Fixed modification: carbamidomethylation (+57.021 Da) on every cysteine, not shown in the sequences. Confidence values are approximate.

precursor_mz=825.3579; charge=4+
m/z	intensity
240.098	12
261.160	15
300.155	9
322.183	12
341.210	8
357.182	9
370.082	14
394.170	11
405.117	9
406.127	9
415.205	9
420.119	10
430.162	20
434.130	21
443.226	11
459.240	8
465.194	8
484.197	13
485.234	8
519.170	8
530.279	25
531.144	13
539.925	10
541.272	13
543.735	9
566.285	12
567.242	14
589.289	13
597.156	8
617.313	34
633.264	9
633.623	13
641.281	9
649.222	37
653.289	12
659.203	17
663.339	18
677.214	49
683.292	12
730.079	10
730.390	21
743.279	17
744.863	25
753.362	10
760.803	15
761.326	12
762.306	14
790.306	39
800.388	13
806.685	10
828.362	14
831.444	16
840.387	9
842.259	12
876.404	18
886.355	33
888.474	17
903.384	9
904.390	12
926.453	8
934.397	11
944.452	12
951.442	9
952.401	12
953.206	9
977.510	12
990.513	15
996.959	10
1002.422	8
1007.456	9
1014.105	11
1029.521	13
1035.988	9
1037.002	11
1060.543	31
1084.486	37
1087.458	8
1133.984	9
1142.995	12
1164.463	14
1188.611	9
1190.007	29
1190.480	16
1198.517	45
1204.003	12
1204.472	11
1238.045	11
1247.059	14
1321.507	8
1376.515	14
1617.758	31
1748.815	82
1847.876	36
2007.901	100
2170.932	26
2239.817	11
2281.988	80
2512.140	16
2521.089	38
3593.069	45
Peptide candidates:
  NECSGEILNNCCVMEYHQATGTLSAHFR - very high
Molecular formula: C135H208N42O47S4
Calculated mass: 3297.4060 Da
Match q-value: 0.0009
Taxon: Mus musculus
Stretches of unproven order: N1-E6, A19-T20, F27-R28
Fragment assignments:
mz,ion
300.155,y5-18(2+)
322.183,y2
357.182,y6-17(2+)
434.130,int(ECSG)
459.240,y3
530.279,y4
531.144,b5-17
539.925,y14(3+)
617.313,y5
649.222,a6
659.203,b6-18
663.339,y12(2+)
677.214,b6
730.390,y6
744.863,y13(2+)
761.326,y19(3+)
762.306,a7
790.306,b7
800.388,y14-18(2+)
831.444,y7
886.355,b8-17
888.474,y8
903.384,b8
1060.543,y10
1084.486,y18(2+)
1188.611,y11
1190.007,y20-17(2+)
1198.517,y20(2+)
1617.758,y14
1748.815,y15
1847.876,y16
2007.901,y17
2281.988,y19

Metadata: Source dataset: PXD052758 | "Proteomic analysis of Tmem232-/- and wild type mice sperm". Taxonomy: Mus musculus. Sample conditions: material: sperm from caudal epididymis; time: 8 weeks old; multiplexed genotypes: Tmem232 knockout and wild type. Protease used: trypsin. The instrument was timsTOF Pro. Multiply charged fragments may be listed at their singly charged m/z, since the data were charge-deconvoluted.